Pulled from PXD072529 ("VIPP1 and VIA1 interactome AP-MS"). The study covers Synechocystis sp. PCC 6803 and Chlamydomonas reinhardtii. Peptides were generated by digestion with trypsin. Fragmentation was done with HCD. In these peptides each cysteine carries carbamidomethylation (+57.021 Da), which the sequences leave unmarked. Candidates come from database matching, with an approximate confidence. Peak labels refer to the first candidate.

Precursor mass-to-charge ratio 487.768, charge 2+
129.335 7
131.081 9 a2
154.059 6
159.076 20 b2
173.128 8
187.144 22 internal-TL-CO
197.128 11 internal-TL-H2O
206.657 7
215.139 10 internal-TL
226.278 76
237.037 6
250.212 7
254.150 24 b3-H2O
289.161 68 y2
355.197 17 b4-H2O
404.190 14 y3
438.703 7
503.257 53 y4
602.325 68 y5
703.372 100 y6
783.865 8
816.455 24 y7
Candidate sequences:
1. GTLTVVDNR | high
Modifications: none; Molecular formula: C40H71N13O15; Bonds covered: 6 of 8; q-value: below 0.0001; Protein match: Citrate synthase (CHLRE_03g149100v5, A0A2K3DVJ7); Protein positions: 35-43; Taxon: Chlamydomonas reinhardtii